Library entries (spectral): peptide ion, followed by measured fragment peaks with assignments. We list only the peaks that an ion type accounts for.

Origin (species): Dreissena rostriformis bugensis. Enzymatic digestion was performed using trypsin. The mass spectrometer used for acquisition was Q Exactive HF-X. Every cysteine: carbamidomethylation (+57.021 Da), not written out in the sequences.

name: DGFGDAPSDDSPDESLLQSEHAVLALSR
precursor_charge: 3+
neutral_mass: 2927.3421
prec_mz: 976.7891
110.07	10 = H immonium
120.08	47 = F immonium
175.12	19 = y1
245.13	15 = y2-NH3
262.15	10 = y2
320.12	24 = b3
446.27	12 = y4
474.16	14 = b5-H2O
502.18	10 = internal PSDDS
545.20	12 = b6-H2O
559.36	18 = y5
866.51	20 = y8
933.00	31 = y17++
1034.02	16 = y19++
1082.60	33 = y10
1091.53	17 = y20++
1135.04	19 = y21++
1174.56	23 = y22-H2O++
1183.58	100 = y22++
1210.65	33 = y11
1219.09	11 = y23++
1323.73	23 = y12
Certainty: 0.99

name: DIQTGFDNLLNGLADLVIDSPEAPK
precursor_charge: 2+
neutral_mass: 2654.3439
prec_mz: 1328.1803
101.07	16 = Q immonium
129.10	8 = y1-H2O
147.11	10 = y1
201.12	28 = a2
226.15	11 = y2-H2O
228.14	7 = internal NL
229.12	15 = b2
230.11	10 = internal QT
242.15	7 = internal IQ
244.17	61 = y2
298.14	12 = internal PEA
315.20	24 = y3
357.18	20 = b3
421.17	12 = internal TGFD
458.22	13 = b4
497.23	13 = b5-H2O
541.30	85 = y5
628.33	100 = y6
662.31	11 = b6
725.34	7 = y7-H2O
743.36	53 = y7
759.33	23 = b7-H2O
777.36	7 = b7
856.44	76 = y8
873.39	8 = b8-H2O
874.35	14 = b8-NH3
891.39	10 = b8
955.52	25 = y9
986.45	16 = b9-H2O
987.44	13 = b9-NH3
1004.47	40 = b9
1068.60	21 = y10
1100.52	9 = b10-NH3
1117.55	8 = b10
1183.62	28 = y11
1254.66	43 = y12
1271.59	9 = b12-NH3
1367.72	8 = y13
1424.77	43 = y14
1521.75	10 = y15-NH3
1538.81	43 = y15
1651.88	27 = y16
1764.96	7 = y17
Certainty: 0.99

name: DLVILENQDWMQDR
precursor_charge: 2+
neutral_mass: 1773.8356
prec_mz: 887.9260
104.05	7 = M immonium
158.09	6 = y1-NH3
159.09	11 = W immonium
175.12	33 = y1
185.17	17 = internal LV-CO
199.18	9 = internal IL-CO
201.12	46 = a2
213.16	17 = internal LV
227.18	11 = internal IL
229.12	92 = b2
244.09	7 = internal EN
290.15	8 = y2
328.19	100 = b3
418.20	9 = y3
441.27	30 = b4
549.25	24 = y4
717.31	8 = y5-H2O
735.33	39 = y5
850.35	22 = y6
978.40	9 = y7
1092.45	39 = y8
1221.50	51 = y9
1334.57	56 = y10
1447.67	22 = y11
Certainty: 0.99

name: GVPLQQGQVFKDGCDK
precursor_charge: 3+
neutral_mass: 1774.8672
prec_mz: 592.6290
101.07	15 = Q immonium
120.08	27 = F immonium
129.10	100 = a2
130.09	14 = y1-NH3
133.04	8 = C(cam) immonium
147.11	20 = y1
157.10	13 = b2
240.10	13 = y4++
262.14	9 = y2
314.15	9 = internal QQG
339.20	15 = internal PLQ
479.19	21 = y4
540.60	23 = y14+++
577.27	8 = y10++
632.79	13 = y11-NH3++
641.30	8 = y11++
652.34	9 = internal PLQQGQ
696.32	16 = y12-H2O++
696.82	40 = y12-NH3++
705.33	14 = y12++
722.31	19 = y6
761.87	16 = y13++
762.37	20 = y13++ isotope
810.39	19 = y14++
869.37	13 = y7
968.45	13 = y8
1153.52	12 = y10
1264.57	6 = y11-NH3
Certainty: 0.99

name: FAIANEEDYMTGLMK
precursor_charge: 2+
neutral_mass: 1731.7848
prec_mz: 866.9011
120.08	63 = F immonium
129.10	22 = y1-H2O
130.09	12 = y1-NH3
136.08	24 = Y immonium
147.11	17 = y1
157.13	20 = internal AI-CO
171.11	6 = internal GL
185.13	18 = internal AI
186.09	12 = internal AN
191.12	46 = a2
216.10	17 = internal NE-CO
219.11	100 = b2
244.09	9 = internal NE
256.16	7 = internal AIA
272.16	6 = internal TGL
278.15	20 = y2
299.17	7 = internal IAN
332.20	33 = b3
448.26	27 = y4
500.25	6 = b5-NH3
549.31	32 = y5
680.35	22 = y6
843.40	26 = y7
958.43	27 = y8
1069.47	7 = y9-H2O
1087.48	31 = y9
1198.52	7 = y10-H2O
1216.52	16 = y10
1330.58	25 = y11
1384.58	7 = y12-NH3
1401.60	28 = y12
Certainty: 0.99